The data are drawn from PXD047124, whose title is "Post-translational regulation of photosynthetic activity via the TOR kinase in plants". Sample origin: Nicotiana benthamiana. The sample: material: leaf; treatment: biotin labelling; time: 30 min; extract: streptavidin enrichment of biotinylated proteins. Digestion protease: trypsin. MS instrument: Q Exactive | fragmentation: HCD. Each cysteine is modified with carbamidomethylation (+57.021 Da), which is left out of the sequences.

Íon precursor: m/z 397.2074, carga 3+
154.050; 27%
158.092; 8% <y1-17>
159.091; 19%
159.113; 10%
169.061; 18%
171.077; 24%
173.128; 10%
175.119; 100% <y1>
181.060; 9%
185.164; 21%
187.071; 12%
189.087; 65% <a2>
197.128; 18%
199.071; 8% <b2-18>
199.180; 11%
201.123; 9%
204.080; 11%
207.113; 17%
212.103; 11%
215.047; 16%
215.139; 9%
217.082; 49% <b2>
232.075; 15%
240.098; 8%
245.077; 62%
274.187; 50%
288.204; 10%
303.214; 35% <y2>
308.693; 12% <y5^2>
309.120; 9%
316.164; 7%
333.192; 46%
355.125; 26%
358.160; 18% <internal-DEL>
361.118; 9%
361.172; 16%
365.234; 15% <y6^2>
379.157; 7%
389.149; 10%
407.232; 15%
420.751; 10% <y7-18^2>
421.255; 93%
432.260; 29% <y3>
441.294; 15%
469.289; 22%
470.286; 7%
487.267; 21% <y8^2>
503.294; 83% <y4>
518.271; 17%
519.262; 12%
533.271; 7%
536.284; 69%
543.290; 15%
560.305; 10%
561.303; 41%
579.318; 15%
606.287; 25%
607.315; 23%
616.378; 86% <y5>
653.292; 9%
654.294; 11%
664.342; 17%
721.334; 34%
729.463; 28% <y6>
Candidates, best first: {"SEDELLAEKR": "firm"}
Calculated mass: 1188.5986 Da
Share of listed intensity explained: 37%
Bonds covered: 7 of 9
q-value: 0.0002
Stretches of unproven order: S1-E2, D3-E4